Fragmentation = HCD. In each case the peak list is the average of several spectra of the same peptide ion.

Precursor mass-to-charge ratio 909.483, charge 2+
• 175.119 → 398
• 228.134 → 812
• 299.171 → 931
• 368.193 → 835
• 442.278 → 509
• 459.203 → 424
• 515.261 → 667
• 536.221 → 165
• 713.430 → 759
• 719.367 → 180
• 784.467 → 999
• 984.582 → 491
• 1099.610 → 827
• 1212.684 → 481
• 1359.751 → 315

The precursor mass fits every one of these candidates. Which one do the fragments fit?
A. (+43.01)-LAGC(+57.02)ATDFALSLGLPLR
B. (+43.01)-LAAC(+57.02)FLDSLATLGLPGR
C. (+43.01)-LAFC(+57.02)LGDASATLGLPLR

B

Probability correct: 98%
What each peak is:
* 175.12 = y1
* 228.13 = b2
* 299.17 = b3
* 442.28 = y4
* 459.20 = b4
* 536.22 = internal-C(+57.02)FLD
* 713.43 = y7
* 784.47 = y8
* 984.58 = y10
* 1099.61 = y11
* 1212.68 = y12
* 1359.75 = y13